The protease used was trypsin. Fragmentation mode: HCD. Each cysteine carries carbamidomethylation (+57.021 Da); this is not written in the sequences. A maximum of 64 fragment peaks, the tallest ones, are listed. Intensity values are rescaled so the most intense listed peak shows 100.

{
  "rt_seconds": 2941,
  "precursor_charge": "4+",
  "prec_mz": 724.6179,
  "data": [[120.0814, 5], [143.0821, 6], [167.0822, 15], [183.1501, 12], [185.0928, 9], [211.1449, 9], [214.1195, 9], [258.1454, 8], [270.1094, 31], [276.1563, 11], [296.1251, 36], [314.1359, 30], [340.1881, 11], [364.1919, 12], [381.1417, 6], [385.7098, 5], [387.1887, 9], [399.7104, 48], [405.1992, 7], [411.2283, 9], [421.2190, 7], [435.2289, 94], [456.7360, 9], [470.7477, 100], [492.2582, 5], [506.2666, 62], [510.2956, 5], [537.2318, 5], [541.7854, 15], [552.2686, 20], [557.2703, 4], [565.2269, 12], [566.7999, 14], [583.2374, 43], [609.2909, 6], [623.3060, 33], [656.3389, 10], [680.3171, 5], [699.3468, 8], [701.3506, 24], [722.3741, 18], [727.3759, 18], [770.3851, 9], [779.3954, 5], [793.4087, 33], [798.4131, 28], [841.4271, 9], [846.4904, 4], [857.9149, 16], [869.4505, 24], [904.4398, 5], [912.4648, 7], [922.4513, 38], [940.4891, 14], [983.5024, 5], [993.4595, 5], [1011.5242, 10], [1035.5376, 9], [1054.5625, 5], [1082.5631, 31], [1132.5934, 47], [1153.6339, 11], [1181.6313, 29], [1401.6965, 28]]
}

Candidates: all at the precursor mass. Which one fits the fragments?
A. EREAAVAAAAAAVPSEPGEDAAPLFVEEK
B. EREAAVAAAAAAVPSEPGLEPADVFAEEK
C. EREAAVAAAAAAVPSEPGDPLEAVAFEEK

The answer is C. Ion types: b and y; matched: 20 for A, 22 for B and 28 for C.

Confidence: very high, 98%
Annotation: immonium F (120.0814); AA internal (143.0821); PS-18 internal (167.0822); PL-28 internal (183.1501); PS internal (185.0928); PL internal (211.1449); AAA internal (214.1195); y2-18 (258.1454); PGD internal (270.1094); y2 (276.1563); PSE-18 internal (296.1251); PSE internal (314.1359); PLE internal (340.1881); b7^2+ (364.1919); y3-18 (387.1887); b8^2+ (399.7104); y3 (405.1992); PLEA internal (411.2283); b9^2+ (435.2289); b10^2+ (470.7477); b11^2+ (506.2666); PLEAV internal (510.2956); b12^2+ (541.7854); y4 (552.2686); b5 (557.2703); y10^2+ (566.7999); PSEPGD internal (583.2374); PGDPLE internal (609.2909); y5 (623.3060); b6 (656.3389); y13^2+ (701.3506); y6 (722.3741); b7 (727.3759); y7 (793.4087); b8 (798.4131); y16^2+ (857.9149); b9 (869.4505); y8-18 (904.4398); y8 (922.4513); b10 (940.4891); b11 (1011.5242); y9 (1035.5376); a12 (1054.5625); b12 (1082.5631); y10 (1132.5934); a13 (1153.6339); b13 (1181.6313); y13 (1401.6965)